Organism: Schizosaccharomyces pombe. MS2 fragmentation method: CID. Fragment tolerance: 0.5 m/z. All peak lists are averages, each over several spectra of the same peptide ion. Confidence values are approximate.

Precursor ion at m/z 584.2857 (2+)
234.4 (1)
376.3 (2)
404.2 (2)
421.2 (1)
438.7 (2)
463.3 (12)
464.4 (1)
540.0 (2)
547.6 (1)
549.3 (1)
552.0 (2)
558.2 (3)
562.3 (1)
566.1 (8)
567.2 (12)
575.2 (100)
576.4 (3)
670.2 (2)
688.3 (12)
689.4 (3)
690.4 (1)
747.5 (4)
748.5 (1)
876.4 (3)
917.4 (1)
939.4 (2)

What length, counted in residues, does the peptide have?
It contains 11 residues.

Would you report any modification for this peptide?
Nope.

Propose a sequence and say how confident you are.
QYEGNISAASK
Confidence: confident, 99%

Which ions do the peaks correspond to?
376.3 = y4 | 463.3 = y5 | 747.5 = y8 | 876.4 = y9 | 404.2 = b3-NH3 | 688.3 = b6-NH3 | 575.2 = precursor-H2O 2+ | 464.4 = y5 iso1 | 689.4 = b6-NH3 iso1 | 748.5 = y8 iso1

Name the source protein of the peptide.
mRNA cleavage and polyadenylation specificity factor complex subunit pta1 (pta1, Q10222), residues 307 to 317.

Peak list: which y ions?
y4, y5, y8 and y9.